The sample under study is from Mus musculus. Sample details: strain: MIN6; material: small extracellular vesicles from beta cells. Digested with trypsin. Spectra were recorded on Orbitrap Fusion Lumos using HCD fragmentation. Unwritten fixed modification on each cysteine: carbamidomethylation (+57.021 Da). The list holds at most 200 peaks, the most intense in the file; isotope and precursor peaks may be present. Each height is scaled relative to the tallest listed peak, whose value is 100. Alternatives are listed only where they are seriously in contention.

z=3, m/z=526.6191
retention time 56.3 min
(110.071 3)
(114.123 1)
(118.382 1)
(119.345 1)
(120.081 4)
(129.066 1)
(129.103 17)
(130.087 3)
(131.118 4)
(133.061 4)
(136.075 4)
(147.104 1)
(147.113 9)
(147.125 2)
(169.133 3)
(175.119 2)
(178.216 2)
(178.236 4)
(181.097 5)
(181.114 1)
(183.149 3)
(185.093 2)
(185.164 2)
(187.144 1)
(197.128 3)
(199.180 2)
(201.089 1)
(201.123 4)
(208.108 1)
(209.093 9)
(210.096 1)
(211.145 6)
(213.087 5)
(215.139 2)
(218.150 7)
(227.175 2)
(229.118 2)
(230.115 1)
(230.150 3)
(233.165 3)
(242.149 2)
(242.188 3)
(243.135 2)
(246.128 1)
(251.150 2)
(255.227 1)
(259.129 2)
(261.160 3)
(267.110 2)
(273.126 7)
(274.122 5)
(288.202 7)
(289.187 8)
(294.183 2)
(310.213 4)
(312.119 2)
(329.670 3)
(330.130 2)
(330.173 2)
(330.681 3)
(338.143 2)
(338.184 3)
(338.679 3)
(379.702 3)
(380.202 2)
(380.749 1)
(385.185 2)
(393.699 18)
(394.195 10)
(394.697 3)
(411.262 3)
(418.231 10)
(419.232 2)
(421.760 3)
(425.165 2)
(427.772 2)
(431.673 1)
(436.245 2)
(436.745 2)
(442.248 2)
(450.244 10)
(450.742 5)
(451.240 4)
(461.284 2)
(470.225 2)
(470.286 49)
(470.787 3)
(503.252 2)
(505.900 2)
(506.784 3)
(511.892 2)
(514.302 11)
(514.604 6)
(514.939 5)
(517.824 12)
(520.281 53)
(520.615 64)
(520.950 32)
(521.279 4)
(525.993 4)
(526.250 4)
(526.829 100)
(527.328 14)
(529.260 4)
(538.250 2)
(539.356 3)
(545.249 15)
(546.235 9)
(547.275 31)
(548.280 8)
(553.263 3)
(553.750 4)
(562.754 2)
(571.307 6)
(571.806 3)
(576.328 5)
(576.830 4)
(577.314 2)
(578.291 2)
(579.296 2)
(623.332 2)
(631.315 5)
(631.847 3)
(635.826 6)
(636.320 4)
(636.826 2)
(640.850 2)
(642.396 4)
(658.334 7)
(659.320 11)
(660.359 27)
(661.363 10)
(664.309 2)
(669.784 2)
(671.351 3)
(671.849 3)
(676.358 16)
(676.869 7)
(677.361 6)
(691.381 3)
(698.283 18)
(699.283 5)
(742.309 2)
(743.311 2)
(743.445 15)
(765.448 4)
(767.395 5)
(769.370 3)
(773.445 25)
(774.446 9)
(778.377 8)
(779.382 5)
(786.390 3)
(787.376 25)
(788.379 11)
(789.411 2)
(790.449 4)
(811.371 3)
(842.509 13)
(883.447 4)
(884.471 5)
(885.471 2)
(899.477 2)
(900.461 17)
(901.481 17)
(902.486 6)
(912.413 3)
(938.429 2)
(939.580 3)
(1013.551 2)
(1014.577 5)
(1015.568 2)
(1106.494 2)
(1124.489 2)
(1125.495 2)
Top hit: QPAEHLQLLEEAAK as its M+1 isotope (0.90)
Calculated monoisotopic mass: 1575.8257 Da | Cleavages seen: 12 of 13 | Neutral mass: 1576.835 Da (M+1 peak) | Order not shown by the fragments: Q1-P2
Assignments:
| m/z | ion |
|---|---|
| 147.113 | y1 |
| 218.150 | y2 |
| 289.187 | y3 |
| 418.231 | y4 |
| 547.275 | y5 |
| 660.359 | y6 |
| 330.681 | y6(2+) |
| 773.445 | y7 |
| 1014.577 | y9 |
| 576.328 | y10(2+) |
| 640.850 | y11(2+) |
| 676.358 | y12(2+) |
| 338.679 | b6(2+) |
| 129.103 | y1-H2O |
| 130.087 | y1-NH3 |
| 201.123 | y2-NH3 |
| 529.260 | y5-H2O |
| 884.471 | y8-NH3 |
| 442.248 | y8-H2O(2+) |
| 631.847 | y11-H2O(2+) |
| 208.108 | b2-H2O |
| 209.093 | b2-NH3 |
| 545.249 | b5-H2O |
| 546.235 | b5-NH3 |
| 273.126 | b5-H2O(2+) |
| 658.334 | b6-H2O |
| 659.320 | b6-NH3 |
| 329.670 | b6-H2O(2+) |
| 786.390 | b7-H2O |
| 787.376 | b7-NH3 |
| 393.699 | b7-H2O(2+) |
| 394.195 | b7-NH3(2+) |
| 899.477 | b8-H2O |
| 900.461 | b8-NH3 |
| 450.244 | b8-H2O(2+) |
| 1013.551 | b9-NH3 |
| 506.784 | b9-H2O(2+) |
| 571.307 | b10-H2O(2+) |
| 635.826 | b11-H2O(2+) |
| 671.351 | b12-H2O(2+) |
| 671.849 | b12-NH3(2+) |
| 520.281 | parent-H2O(3+) |
| 520.615 | parent-NH3(3+) |
| 199.180 | int LL-CO |
| 201.089 | int AE |
| 215.139 | int LE-CO |
| 227.175 | int LL |
| 242.149 | int LQ |
| 243.135 | int LE |
| 251.150 | int HL |
| 267.110 | int EH |
| 312.119 | int EEA-H2O |
| 330.130 | int EEA |
| 110.071 | Imm-H |
| 210.096 | b2-NH3 isotope |
| 330.173 | b6-H2O(2+) isotope |
| 394.697 | b7-NH3(2+) isotope |
| 419.232 | y4 isotope |
| 450.742 | b8-H2O(2+) isotope |
| 451.240 | b8-H2O(2+) 2nd isotope |
| 520.950 | parent-NH3(3+) isotope |
| 521.279 | parent-NH3(3+) 2nd isotope |
| 548.280 | y5 isotope |
| 571.806 | b10-H2O(2+) isotope |
| 576.830 | y10(2+) isotope |
| 661.363 | y6 isotope |
| 774.446 | y7 isotope |
| 788.379 | b7-NH3 isotope |
| 885.471 | y8-NH3 isotope |